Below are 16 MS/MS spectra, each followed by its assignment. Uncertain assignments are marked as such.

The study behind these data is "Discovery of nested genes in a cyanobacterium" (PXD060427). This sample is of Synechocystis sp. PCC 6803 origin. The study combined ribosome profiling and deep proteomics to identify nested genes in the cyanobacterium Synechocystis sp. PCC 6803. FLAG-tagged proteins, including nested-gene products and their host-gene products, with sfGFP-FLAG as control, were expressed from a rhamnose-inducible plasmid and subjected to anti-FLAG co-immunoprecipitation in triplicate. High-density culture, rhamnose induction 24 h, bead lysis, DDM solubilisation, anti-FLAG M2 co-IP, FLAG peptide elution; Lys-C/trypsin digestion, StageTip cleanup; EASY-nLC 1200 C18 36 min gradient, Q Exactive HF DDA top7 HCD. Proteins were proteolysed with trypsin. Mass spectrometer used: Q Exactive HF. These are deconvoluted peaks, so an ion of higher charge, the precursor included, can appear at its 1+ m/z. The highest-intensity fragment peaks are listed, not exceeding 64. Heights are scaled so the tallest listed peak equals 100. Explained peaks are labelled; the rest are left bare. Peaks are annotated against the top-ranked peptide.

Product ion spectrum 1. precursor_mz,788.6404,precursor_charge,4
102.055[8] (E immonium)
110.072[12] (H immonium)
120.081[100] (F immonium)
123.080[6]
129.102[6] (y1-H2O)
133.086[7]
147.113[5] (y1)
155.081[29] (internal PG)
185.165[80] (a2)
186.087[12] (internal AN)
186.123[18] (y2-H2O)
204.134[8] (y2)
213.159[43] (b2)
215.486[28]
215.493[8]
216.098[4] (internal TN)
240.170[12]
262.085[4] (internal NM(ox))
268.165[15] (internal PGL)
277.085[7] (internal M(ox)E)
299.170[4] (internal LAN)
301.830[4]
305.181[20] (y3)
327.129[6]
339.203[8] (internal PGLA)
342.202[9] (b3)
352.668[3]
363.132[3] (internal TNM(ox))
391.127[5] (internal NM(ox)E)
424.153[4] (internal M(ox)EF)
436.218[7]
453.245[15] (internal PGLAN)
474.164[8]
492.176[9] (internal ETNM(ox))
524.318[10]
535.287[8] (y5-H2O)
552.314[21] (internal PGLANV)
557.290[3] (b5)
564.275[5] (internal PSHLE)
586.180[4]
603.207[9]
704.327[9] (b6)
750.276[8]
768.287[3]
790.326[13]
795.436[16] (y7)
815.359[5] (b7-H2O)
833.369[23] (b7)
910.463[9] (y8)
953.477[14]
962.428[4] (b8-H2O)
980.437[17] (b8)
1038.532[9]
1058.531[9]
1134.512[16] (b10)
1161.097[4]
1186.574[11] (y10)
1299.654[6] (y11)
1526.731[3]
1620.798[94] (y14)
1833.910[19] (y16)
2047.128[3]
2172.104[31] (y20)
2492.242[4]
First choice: LVETNM(ox)EFPGLANVPSHLEFDKNTFTGK
How sure: confident
Other contenders: nothing close
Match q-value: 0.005
Protein's organism: Synechocystis sp.

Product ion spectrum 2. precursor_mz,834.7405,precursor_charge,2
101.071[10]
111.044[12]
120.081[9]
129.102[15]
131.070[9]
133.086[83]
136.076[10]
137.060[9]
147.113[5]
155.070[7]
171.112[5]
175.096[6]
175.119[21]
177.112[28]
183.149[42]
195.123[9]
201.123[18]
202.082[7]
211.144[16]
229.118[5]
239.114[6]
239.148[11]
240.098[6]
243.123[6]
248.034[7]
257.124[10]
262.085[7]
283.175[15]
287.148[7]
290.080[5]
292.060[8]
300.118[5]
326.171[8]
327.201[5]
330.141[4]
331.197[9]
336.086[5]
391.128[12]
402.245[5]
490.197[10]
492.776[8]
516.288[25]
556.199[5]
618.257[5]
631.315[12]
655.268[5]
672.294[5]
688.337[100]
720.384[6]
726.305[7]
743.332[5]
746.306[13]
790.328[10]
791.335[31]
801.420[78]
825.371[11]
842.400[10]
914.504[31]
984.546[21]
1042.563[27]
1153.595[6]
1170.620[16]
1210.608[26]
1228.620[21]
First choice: no peptide assigned

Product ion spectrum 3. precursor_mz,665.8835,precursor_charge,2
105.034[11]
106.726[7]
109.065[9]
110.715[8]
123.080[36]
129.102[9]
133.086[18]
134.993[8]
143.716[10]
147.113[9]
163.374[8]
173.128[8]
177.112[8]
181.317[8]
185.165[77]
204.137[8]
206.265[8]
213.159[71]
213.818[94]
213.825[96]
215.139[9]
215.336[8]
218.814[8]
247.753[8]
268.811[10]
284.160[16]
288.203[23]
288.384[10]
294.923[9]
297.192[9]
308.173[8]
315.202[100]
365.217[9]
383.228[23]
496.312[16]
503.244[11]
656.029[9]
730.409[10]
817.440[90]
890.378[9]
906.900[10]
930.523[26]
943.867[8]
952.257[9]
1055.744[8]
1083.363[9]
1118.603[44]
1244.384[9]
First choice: unidentified

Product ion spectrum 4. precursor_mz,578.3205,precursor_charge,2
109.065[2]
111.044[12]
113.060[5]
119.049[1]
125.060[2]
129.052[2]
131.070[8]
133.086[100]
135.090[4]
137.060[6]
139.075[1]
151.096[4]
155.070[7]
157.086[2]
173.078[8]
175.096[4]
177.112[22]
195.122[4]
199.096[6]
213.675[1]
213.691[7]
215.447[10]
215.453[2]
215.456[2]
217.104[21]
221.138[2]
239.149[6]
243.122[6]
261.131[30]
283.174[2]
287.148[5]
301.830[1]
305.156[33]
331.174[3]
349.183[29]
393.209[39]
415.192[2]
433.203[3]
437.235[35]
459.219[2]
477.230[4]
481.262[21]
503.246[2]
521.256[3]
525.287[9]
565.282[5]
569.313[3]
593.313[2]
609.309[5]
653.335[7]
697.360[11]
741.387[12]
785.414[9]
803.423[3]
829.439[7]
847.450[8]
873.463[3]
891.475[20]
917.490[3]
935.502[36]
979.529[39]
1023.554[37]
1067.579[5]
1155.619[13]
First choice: no confident match

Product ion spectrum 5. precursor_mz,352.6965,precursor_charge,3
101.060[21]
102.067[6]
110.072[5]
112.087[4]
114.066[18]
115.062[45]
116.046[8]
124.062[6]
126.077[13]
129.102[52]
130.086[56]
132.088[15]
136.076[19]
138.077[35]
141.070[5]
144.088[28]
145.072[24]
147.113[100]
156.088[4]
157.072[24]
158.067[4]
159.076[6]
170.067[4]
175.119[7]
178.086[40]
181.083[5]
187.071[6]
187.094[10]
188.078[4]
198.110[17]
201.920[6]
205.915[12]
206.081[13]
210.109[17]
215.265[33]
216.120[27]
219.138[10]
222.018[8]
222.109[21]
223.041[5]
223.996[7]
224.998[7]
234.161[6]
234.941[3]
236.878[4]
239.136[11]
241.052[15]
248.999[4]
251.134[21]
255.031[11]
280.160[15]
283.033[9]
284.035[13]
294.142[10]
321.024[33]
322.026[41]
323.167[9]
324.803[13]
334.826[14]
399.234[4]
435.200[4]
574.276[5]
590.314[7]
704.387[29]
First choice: unidentified

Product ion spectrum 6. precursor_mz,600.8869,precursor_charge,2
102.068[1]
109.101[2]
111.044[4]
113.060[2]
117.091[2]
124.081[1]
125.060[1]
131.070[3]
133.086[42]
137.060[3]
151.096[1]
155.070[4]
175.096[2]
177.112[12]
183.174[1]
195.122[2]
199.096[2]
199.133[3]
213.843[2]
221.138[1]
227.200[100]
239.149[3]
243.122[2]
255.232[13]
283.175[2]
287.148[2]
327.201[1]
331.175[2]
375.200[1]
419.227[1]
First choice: unknown

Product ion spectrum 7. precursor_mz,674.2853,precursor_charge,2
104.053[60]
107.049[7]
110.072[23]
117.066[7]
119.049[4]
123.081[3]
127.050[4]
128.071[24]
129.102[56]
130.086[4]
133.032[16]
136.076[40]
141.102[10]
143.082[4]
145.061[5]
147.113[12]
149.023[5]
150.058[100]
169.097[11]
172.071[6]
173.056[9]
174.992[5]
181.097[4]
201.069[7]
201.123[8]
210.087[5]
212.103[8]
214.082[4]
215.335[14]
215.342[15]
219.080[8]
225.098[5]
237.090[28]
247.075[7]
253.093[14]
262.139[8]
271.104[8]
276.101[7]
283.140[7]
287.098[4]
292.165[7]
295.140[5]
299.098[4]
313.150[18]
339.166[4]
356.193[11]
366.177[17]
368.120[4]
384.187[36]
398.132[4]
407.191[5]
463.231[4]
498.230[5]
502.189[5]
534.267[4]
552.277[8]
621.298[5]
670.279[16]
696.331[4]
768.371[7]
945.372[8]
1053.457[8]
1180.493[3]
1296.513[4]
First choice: unassigned

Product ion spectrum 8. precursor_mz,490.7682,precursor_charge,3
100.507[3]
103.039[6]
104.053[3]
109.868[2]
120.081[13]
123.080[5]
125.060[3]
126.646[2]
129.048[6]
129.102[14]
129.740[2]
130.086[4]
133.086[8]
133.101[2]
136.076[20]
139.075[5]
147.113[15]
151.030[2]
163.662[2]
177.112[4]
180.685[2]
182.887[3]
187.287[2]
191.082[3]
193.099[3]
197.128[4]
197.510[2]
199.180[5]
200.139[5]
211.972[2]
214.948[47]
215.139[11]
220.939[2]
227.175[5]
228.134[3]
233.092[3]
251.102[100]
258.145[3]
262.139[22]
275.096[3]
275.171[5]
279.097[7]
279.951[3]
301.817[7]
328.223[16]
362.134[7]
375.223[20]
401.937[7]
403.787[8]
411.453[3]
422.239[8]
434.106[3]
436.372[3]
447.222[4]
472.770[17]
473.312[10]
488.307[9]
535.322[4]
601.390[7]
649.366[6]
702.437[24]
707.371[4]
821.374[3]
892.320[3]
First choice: no reliable match

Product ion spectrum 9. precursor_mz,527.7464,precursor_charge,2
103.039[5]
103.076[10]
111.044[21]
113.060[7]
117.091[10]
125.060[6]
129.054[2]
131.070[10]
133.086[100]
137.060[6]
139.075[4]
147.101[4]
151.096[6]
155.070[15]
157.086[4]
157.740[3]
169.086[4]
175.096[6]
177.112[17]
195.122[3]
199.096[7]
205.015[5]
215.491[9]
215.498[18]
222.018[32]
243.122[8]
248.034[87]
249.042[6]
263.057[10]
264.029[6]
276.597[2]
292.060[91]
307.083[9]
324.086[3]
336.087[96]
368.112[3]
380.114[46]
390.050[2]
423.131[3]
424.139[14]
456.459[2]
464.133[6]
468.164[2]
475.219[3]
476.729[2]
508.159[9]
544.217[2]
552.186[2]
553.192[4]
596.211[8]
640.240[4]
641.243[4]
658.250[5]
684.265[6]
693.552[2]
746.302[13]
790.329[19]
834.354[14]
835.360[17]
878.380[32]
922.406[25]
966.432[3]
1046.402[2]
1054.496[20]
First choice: no reliable match

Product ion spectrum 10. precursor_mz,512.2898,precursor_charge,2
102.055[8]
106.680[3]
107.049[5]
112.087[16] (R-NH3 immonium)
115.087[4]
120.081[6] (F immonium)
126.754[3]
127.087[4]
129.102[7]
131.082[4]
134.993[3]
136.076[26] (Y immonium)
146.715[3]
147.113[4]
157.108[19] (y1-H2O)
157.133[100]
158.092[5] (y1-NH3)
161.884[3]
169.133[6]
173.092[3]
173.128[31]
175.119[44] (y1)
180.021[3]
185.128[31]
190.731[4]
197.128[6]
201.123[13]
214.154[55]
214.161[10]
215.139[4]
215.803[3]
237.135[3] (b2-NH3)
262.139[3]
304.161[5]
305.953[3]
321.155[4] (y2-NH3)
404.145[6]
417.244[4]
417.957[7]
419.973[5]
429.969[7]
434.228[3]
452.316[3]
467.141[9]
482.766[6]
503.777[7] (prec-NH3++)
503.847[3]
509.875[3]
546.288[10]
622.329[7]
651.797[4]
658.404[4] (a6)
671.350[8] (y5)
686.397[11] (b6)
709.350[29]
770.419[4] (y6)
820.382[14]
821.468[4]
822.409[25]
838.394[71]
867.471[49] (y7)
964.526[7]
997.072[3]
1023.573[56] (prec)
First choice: RPVFSVYR
How sure: fairly confident
Other contenders: nothing close
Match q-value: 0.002
Protein's organism: Synechocystis sp.

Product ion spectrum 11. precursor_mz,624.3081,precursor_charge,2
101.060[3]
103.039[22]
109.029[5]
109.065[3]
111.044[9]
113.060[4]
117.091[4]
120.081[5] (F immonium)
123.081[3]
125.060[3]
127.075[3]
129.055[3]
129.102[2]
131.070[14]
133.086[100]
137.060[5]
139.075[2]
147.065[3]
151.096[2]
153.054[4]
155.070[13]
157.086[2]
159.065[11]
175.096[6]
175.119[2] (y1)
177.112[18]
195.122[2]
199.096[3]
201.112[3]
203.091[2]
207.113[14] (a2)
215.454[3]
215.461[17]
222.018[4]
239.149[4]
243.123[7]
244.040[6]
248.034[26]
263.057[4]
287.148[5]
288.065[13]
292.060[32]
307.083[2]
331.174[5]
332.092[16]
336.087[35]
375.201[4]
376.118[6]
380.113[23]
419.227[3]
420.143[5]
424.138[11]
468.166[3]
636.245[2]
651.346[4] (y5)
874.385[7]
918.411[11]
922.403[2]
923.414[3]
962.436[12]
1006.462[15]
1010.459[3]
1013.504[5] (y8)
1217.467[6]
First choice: SFSFQEFSLR
How sure: doubtful
Other contenders: nothing close

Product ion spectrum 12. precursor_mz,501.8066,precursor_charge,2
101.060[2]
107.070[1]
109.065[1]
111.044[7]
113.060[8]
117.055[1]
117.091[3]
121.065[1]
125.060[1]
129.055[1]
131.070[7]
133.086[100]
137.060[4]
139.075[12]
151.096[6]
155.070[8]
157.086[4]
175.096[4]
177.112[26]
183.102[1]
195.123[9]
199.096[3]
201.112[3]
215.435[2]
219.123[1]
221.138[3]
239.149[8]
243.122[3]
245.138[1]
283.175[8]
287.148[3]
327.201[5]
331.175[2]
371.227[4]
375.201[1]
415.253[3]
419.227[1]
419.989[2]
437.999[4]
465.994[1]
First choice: unknown

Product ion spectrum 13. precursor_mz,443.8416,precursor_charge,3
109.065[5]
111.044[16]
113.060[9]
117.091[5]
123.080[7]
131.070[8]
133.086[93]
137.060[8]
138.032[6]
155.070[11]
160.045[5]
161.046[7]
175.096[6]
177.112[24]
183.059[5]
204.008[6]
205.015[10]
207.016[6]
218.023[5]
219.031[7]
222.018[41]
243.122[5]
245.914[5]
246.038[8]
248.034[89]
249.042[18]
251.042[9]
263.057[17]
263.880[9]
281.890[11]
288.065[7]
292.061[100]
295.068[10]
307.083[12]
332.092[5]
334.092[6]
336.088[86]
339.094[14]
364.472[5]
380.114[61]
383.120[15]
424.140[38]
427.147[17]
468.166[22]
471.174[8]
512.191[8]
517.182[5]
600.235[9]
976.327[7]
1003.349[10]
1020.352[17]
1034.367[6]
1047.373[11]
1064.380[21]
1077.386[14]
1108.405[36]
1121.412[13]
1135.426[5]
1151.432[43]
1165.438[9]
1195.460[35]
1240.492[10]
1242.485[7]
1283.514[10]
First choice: unknown

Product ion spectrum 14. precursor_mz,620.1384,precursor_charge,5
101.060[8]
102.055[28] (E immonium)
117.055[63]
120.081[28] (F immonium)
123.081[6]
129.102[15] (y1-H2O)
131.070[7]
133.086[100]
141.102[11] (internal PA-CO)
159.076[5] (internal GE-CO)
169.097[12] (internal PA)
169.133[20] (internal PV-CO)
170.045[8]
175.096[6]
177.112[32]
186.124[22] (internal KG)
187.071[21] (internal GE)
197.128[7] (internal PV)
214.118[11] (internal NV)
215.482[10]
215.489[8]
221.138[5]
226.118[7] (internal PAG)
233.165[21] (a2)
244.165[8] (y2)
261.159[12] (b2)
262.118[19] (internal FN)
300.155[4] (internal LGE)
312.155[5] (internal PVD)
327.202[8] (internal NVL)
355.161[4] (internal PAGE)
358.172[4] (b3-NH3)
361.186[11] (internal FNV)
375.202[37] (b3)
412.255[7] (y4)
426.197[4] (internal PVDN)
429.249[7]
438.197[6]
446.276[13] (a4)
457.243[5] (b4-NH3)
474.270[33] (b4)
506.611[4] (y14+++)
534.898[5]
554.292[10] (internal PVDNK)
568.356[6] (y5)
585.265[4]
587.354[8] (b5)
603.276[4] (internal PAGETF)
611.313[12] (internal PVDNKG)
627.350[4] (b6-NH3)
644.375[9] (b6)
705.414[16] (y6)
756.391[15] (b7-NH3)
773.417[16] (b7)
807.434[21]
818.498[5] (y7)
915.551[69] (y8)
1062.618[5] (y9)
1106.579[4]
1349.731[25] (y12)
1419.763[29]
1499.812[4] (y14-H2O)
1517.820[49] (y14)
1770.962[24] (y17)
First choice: IFNVLGEPVDNKGPVPAGETFPIHRPAPK
How sure: confident
Other contenders: nothing close
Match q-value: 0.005
Protein's organism: Synechocystis sp.

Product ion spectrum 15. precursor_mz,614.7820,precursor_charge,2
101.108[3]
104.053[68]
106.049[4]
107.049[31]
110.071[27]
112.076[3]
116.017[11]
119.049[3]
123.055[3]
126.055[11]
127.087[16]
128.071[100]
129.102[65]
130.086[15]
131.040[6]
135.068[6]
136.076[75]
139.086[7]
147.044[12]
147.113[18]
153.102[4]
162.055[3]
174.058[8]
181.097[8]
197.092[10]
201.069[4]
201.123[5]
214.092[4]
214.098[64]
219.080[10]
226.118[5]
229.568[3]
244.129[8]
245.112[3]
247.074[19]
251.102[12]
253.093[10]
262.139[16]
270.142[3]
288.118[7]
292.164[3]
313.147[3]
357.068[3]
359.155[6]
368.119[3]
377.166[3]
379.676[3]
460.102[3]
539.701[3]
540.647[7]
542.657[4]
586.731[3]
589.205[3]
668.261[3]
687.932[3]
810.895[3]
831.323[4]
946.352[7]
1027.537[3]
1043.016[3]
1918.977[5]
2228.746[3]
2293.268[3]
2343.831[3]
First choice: none found

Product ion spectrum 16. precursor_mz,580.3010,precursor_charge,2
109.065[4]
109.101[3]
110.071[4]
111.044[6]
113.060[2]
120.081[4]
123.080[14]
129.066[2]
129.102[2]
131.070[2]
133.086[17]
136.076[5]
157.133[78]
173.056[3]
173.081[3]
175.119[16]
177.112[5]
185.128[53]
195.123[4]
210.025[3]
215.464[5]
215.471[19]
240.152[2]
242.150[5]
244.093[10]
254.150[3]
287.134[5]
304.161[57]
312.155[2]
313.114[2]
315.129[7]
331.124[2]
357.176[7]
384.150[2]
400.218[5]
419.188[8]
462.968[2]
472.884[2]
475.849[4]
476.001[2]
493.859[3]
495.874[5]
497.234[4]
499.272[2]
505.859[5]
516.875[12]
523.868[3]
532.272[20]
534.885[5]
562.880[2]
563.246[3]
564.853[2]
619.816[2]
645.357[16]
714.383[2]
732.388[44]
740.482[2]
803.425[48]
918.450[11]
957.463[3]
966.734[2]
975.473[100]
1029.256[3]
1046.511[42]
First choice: no reliable match